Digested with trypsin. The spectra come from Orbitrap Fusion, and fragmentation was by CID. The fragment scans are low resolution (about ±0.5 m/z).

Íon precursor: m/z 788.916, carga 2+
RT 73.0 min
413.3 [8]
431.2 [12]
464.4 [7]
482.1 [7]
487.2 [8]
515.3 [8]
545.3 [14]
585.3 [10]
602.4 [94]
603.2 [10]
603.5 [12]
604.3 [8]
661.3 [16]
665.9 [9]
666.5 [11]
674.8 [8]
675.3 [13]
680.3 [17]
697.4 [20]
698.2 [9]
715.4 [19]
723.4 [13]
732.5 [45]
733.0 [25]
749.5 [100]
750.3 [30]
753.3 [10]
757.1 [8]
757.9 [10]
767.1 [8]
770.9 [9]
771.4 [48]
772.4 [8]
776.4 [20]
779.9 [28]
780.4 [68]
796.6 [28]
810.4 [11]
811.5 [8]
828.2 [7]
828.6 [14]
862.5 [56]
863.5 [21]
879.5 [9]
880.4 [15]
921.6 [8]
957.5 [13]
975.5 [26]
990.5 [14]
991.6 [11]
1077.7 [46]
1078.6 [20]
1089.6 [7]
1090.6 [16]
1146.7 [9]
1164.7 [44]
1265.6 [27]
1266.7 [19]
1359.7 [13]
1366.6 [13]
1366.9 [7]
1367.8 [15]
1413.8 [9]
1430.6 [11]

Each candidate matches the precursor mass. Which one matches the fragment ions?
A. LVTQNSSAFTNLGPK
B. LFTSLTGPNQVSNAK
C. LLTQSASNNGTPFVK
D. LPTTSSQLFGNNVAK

D, which is LPTTSSQLFGNNVAK. b and y ions matched in the spectrum: 3 for A, 3 for B, 3 for C and 18 for D.

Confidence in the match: 99%
Labelled peaks:
431.2 → y_4
545.3 → y_5
585.3 → y_6-NH3
602.4 → y_6
603.2 → y_6 isotope
697.4 → b_7-H2O
698.2 → b_7-H2O isotope
715.4 → b_7
732.5 → y_14 2+
749.5 → y_7
750.3 → y_7 isotope
780.4 → p-H2O 2+
810.4 → b_8-H2O
828.6 → b_8
862.5 → y_8
863.5 → y_8 isotope
957.5 → b_9-H2O
975.5 → b_9
990.5 → y_9
991.6 → y_9 isotope
1077.7 → y_10
1078.6 → y_10 isotope
1146.7 → b_11
1164.7 → y_11
1265.6 → y_12
1266.7 → y_12 isotope
1359.7 → b_13
1366.9 → y_13
1413.8 → b_14-NH3
1430.6 → b_14